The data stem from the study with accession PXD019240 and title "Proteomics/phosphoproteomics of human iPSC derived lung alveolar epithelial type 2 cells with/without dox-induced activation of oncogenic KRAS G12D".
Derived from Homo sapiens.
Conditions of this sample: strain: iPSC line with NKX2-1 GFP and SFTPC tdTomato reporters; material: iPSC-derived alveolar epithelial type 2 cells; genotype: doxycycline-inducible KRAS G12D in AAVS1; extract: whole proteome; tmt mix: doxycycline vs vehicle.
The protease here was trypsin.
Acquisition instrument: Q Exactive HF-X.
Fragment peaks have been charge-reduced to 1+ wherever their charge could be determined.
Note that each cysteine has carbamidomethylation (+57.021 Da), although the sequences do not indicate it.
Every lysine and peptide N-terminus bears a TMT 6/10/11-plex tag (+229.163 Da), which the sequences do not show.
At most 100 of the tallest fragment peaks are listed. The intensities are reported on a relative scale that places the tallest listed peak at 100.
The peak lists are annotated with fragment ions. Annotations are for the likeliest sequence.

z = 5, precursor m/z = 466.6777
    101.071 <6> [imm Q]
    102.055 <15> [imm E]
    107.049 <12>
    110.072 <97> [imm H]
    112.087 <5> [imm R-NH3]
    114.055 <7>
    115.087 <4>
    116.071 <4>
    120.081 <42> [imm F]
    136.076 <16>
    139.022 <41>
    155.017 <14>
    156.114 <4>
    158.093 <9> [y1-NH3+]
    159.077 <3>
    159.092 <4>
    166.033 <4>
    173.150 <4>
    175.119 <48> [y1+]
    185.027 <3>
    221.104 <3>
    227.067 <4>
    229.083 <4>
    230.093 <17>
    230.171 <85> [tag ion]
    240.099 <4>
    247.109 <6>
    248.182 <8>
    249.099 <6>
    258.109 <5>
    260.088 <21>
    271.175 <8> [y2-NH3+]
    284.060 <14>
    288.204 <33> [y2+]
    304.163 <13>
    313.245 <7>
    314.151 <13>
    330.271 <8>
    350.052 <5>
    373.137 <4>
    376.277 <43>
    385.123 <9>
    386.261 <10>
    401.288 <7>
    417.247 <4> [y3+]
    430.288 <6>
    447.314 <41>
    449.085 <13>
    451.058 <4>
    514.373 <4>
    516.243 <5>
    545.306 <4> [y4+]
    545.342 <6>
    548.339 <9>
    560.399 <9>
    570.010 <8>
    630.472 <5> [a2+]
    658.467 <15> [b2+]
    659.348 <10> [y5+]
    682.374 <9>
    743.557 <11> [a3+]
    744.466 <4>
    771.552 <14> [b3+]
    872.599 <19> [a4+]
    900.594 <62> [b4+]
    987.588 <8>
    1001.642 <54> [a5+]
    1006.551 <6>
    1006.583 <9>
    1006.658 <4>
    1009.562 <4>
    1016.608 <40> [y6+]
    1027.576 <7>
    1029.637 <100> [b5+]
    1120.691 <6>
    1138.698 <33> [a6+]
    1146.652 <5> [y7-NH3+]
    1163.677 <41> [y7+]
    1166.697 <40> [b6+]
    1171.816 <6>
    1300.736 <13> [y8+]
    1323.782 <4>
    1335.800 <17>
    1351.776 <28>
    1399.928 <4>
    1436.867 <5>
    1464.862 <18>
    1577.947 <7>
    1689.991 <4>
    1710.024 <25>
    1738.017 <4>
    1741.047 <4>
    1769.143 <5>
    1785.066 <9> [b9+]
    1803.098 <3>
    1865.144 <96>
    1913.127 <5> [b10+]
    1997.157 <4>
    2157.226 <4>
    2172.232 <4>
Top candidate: AKLEEHFKNQELR
Confidence: confident, 99%
Mass error: -0.1 ppm; Cleavages seen: 11 of 12; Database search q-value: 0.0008; Protein match: Importin-5 (IPO5, O00410); Residues: 799-811; Observed mass: 2328.352 Da; Stretches of unproven order: A1-K2